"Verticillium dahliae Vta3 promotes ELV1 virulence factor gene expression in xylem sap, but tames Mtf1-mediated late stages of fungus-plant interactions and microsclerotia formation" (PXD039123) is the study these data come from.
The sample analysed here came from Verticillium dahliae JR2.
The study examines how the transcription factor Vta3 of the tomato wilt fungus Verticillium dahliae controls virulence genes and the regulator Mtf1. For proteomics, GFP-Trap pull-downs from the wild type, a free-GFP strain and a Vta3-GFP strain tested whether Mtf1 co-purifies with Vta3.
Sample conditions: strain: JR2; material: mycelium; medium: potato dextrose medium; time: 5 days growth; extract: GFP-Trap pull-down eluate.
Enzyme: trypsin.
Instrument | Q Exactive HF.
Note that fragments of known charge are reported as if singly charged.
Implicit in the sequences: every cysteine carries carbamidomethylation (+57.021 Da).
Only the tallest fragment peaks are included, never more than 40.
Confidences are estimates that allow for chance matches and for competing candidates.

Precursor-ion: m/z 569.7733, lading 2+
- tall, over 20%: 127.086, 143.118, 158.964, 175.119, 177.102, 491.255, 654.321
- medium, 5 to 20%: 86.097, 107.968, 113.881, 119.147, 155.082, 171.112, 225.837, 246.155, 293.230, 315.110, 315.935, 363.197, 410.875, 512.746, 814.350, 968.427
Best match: GIGPCYQTSR - 90%
PTMs: only the fixed ones; Calculated monoisotopic mass: 1137.5237 Da; Error: +7.3 ppm; Matched intensity: 63%; Backbone bonds with an ion: 6 of 9; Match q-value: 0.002; Measured neutral mass: 1137.532 Da; Stretches of unproven order: G1-I2, G3-P4, T8-S9
Identified fragments: [(143.12, "a2"), (127.09, "int GP-CO"), (491.26, "y4"), (175.12, "y1"), (654.32, "y5"), (155.08, "int GP"), (86.10, "immonium L/I"), (814.35, "y6"), (363.20, "y3"), (171.11, "b2"), (315.11, "int GPC"), (968.43, "y8")]